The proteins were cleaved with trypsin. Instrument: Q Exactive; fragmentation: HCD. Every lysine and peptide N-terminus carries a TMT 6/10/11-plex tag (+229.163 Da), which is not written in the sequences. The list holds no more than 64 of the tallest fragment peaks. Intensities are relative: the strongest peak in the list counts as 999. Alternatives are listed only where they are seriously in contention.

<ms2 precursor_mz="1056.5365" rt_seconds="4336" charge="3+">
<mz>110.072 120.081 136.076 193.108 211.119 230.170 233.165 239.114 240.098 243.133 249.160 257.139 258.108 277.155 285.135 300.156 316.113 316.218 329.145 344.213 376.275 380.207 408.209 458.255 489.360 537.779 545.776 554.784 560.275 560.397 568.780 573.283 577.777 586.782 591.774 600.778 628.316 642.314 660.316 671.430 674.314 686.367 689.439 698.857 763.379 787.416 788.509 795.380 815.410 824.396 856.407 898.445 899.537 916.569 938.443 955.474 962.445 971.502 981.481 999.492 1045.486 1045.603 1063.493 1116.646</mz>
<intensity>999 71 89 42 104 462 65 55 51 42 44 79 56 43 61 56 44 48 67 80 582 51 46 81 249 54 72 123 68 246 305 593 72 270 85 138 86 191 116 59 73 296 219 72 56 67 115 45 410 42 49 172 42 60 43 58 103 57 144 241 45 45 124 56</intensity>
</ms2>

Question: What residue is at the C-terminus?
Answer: Lysine [K].

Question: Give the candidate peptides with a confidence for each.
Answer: NNDLEM[Oxidation]THFIEGEYLAEQVEAIK
Estimated confidence: confident, 99%
Other possibilities: none in contention

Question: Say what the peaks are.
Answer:
110.072 imm H
573.283 b(3)
376.275 y(1)
230.170 cleaved tag
815.410 b(5)
686.367 b(4)
489.360 y(2)
560.397 y(3)
999.492 b(7)-CH4SO
689.439 y(4)
898.445 b(6)-CH4SO
600.778 b(8)++
1063.493 b(7)
788.509 y(5)
211.119 internal TH-CO
962.445 b(6)
136.076 imm Y
591.774 b(8)-H2O++
458.255 b(2)
344.213 b(1)
257.139 internal HF-CO
674.314 b(9)++
120.081 imm F
787.416 a(5)
329.145 internal AEQ
285.135 internal HF
916.569 y(6)
671.430 y(4)-H2O
258.108 internal EQ
1116.646 y(8)
300.156 internal IEG
239.114 internal TH
240.098 internal EQ-H2O
316.218 a(1)
795.380 b(11)++
1045.486 b(7)-H2O
1045.603 y(7)
316.113 internal EGE
249.160 internal YL-CO
277.155 internal YL
899.537 y(6)-NH3
243.133 internal LE

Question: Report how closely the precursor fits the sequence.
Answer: The calculated m/z is 1056.5372, so the error is -0.7 ppm.

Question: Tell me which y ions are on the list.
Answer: y1, y2, y3, y4, y5, y6, y7 and y8.